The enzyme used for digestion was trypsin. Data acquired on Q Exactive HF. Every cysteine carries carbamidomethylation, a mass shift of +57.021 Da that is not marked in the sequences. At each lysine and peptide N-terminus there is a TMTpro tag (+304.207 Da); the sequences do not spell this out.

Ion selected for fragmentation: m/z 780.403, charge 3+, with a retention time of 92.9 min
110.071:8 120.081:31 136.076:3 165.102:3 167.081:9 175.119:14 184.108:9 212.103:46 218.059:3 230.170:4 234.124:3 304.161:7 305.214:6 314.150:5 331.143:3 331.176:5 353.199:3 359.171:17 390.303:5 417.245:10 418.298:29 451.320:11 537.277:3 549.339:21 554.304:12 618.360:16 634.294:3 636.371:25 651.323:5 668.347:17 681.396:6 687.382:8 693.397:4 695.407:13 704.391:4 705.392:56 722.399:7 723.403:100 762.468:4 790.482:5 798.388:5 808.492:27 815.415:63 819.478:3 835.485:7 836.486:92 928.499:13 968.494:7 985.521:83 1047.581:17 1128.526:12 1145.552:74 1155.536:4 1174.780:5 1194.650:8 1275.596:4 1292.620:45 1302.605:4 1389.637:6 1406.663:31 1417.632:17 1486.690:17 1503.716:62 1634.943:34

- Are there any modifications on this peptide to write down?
  None to report.

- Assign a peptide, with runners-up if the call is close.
  LMSSLPNFCGIFNHLER (99%)

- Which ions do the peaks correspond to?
  Imm-H (110.071), Imm-F (120.081), y1 (175.119), PN-CO internal (184.108), PN internal (212.103), CG internal (218.059), y2 (304.161), intact tag (305.214), CGI internal (331.143), PNF internal (359.171), a1 (390.303), y3 (417.245), b1 (418.298), y4-NH3 (537.277), b2 (549.339), y4 (554.304), b3-H2O (618.360), b3 (636.371), y5-NH3 (651.323), y5 (668.347), a4 (695.407), b4-H2O (705.392), b4 (723.403), y6-NH3 (798.388), a5 (808.492), y6 (815.415), b5 (836.486), y7 (928.499), y8-NH3 (968.494), y8 (985.521), b7 (1047.581), y9-NH3 (1128.526), y9 (1145.552), b8 (1194.650), y10-NH3 (1275.596), y10 (1292.620), y11-NH3 (1389.637), y11 (1406.663), y12-NH3 (1486.690), y12 (1503.716)

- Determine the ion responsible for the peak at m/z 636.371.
  For m/z 636.371, the assignment is b3: the first 3 residues (LMS), charge 1+.

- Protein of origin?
  KH domain-containing RNA-binding protein QKI (Qki, Q91XU1), residues 27 to 43.

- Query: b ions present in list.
  b1, b2, b3, b4, b5, b7 and b8.

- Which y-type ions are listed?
  y1, y2, y3, y4, y5, y6, y7, y8, y9, y10, y11 and y12.